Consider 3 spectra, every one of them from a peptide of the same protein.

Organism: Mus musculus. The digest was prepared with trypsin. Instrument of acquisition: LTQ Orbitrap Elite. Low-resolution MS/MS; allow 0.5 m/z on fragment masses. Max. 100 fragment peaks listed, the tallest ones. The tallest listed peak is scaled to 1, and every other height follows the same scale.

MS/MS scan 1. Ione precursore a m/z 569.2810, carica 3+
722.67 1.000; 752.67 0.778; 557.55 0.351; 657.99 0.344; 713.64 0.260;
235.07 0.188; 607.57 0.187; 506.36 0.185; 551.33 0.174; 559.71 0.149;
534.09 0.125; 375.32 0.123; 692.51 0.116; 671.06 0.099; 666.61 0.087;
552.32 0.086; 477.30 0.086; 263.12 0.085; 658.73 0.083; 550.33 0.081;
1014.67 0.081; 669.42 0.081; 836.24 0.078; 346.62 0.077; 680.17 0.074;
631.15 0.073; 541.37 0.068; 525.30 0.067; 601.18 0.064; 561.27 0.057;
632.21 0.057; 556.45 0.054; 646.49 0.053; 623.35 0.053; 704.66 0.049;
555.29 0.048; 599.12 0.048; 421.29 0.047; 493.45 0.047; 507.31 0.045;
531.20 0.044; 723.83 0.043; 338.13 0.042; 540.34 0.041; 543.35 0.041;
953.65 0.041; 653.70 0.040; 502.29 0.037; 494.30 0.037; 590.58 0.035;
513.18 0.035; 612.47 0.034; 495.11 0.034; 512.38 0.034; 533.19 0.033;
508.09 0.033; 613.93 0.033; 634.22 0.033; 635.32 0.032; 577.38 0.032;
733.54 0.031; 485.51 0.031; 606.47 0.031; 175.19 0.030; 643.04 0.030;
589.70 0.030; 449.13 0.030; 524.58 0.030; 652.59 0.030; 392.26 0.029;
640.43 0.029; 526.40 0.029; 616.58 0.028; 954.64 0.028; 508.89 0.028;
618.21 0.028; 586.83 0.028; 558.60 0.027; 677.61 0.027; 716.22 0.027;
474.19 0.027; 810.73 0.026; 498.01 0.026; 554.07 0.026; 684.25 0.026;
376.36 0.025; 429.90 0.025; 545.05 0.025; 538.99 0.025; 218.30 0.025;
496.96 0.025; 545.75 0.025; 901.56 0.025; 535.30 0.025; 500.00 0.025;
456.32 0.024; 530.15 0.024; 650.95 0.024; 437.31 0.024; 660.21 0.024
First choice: AMYEKMFLWMVTR
How sure: 0.99
Ions assigned:
375.32: y3 +VTR
506.36: y4 +M
692.51: y5 +W
671.06: y10++
752.67: y11++ +Y
623.35: b5
901.56: b7 +MF
1014.67: b8 +L
666.61: b10++ +WM
376.36: y3 isotope
507.31: y4 isotope

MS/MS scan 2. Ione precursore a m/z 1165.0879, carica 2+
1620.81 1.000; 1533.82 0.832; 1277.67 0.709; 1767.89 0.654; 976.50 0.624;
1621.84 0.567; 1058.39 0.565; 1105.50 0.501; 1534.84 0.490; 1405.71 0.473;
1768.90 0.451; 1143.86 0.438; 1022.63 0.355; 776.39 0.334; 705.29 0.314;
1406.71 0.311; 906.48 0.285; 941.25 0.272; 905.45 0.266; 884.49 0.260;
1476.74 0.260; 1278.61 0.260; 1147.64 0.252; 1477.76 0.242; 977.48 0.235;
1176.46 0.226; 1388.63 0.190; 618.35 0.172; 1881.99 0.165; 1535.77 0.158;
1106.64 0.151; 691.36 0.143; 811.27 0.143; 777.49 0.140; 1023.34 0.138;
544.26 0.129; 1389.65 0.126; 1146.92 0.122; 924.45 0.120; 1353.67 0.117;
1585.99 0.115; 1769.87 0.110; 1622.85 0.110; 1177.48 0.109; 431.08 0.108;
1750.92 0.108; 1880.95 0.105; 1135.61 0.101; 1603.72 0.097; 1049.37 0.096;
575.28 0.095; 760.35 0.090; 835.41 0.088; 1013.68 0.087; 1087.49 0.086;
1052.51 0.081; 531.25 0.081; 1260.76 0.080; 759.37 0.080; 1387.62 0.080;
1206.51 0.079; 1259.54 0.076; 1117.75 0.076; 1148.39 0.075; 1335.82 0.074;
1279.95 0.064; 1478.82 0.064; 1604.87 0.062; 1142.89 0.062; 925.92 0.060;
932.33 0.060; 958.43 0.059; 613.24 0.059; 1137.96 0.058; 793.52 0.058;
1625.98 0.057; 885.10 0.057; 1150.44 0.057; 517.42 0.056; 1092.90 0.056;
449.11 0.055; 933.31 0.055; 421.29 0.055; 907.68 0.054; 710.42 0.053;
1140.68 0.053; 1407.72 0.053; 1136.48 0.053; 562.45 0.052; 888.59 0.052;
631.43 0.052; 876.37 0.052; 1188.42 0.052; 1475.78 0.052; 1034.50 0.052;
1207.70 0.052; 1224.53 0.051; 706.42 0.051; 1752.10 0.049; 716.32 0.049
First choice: TLAYLFSGAQTAEAEASSGGAAKK
How sure: 0.99
Ions assigned:
531.25: y6
618.35: y7 +S
705.29: y8 +S
776.39: y9 +A
905.45: y10 +E
976.50: y11 +A
1105.50: y12 +E
1176.46: y13 +A
1277.67: y14 +T
1405.71: y15 +Q
1476.74: y16 +A
1533.82: y17 +G
1620.81: y18 +S
1767.89: y19 +F
884.49: y19++
1880.95: y20 +L
941.25: y20++
1022.63: y21++ +Y
1058.39: y22++ +A
449.11: b4
562.45: b5 +L
924.45: b9
1052.51: b10 +Q
1224.53: b12 +TA
1353.67: b13 +E
759.37: y9-NH3
888.59: y10-NH3
958.43: y11-H2O
1087.49: y12-H2O
1259.54: y14-H2O
1387.62: y15-H2O
1388.63: y15-NH3
1603.72: y18-NH3
1750.92: y19-NH3
1013.68: y21-H2O++
691.36: b6-H2O
835.41: b8-H2O
906.48: b9-H2O
1034.50: b10-H2O
1135.61: b11-H2O
421.29: a4
544.26: b5-H2O or y12-H2O++
706.42: y8 isotope
777.49: y9 isotope
907.68: b9-H2O isotope
977.48: y11 isotope
1106.64: y12 isotope
1177.48: y13 isotope
1278.61: y14 isotope
1389.65: y15-NH3 isotope
1406.71: y15 isotope
1477.76: y16 isotope
1534.84: y17 isotope
1604.87: y18-NH3 isotope
1621.84: y18 isotope
1752.10: y19-NH3 isotope
1768.90: y19 isotope

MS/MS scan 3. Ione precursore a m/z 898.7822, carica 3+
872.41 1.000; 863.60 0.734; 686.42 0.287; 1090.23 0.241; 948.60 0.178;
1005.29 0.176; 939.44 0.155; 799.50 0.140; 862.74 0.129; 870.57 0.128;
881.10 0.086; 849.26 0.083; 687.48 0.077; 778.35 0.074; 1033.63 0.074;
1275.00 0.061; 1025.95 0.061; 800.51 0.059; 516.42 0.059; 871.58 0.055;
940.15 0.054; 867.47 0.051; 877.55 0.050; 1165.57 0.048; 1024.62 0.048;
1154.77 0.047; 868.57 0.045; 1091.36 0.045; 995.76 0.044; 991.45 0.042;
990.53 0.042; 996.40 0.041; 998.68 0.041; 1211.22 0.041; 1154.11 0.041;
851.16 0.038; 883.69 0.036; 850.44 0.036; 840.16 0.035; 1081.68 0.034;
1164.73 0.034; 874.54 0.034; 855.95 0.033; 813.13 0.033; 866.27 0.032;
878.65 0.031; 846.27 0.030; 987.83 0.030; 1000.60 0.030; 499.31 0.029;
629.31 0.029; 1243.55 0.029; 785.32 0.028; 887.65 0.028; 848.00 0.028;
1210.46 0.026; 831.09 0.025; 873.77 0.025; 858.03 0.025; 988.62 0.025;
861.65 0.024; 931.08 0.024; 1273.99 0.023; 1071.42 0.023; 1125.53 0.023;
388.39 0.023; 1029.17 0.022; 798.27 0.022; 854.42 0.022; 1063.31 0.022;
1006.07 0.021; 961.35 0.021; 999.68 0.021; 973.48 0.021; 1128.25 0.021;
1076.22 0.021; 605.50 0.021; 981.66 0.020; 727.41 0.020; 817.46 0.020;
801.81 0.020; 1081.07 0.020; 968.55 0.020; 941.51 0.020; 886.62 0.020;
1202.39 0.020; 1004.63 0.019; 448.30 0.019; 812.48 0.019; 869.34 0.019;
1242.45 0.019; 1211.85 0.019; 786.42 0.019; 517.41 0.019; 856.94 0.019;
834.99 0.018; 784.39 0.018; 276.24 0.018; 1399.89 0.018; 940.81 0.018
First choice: EFEM(+15.99)SNLQSKIEDEQAIGIQLQK
How sure: 0.99
Ions assigned:
516.42: y4
686.42: y6 +GI
799.50: y7 +I
870.57: y8 +A
998.68: y9 +Q
867.47: b7
948.60: b16++
1005.29: b17++ +I
1033.63: b18++ +G
1090.23: b19++ +I
1154.11: b20++ +Q
499.31: y4-NH3
939.44: b16-H2O++
849.26: b14++ or b7-H2O
517.41: y4 isotope
687.48: y6 isotope
800.51: y7 isotope
871.58: y8 isotope
999.68: y9 isotope

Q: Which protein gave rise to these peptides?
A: Myosin-2 (Myh2, G3UW82).